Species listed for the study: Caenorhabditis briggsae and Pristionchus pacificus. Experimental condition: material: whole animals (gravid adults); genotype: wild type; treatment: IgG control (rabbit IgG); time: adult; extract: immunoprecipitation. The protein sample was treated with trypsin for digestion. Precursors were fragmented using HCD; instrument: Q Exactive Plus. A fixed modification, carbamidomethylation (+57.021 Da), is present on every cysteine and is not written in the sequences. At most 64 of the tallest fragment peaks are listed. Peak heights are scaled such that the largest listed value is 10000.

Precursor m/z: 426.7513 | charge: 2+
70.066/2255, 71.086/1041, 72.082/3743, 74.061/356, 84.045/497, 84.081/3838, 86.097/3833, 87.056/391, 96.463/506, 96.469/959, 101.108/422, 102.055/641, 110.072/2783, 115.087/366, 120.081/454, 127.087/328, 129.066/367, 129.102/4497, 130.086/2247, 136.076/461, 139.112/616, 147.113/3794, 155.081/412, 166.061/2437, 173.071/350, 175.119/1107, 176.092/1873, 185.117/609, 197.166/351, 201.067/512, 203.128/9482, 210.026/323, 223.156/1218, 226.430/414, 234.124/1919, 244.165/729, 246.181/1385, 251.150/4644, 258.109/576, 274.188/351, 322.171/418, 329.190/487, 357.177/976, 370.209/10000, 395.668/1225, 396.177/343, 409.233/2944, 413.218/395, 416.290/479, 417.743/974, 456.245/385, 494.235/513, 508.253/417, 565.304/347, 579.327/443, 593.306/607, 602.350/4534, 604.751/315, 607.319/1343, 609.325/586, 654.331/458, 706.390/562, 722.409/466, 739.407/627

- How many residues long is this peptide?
  8 residues.

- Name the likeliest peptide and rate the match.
  LHGEAVVK
Confidence: confident
Other possibilities: none found

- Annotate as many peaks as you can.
  72.08 Imm-V
84.05 Imm-E-H2O
84.08 Imm-K-NH3
86.10 Imm-L/I
101.11 Imm-K
102.06 Imm-E
110.07 Imm-H
129.10 y1-H2O
130.09 y1-NH3
147.11 y1
223.16 a2
246.18 y2
251.15 b2
258.11 internal-GEA
357.18 internal-GEAV
370.21 y7 2+
416.29 y4
417.74 p-H2O 2+
508.25 b5
579.33 a6
602.35 y6
607.32 b6
706.39 b7
739.41 y7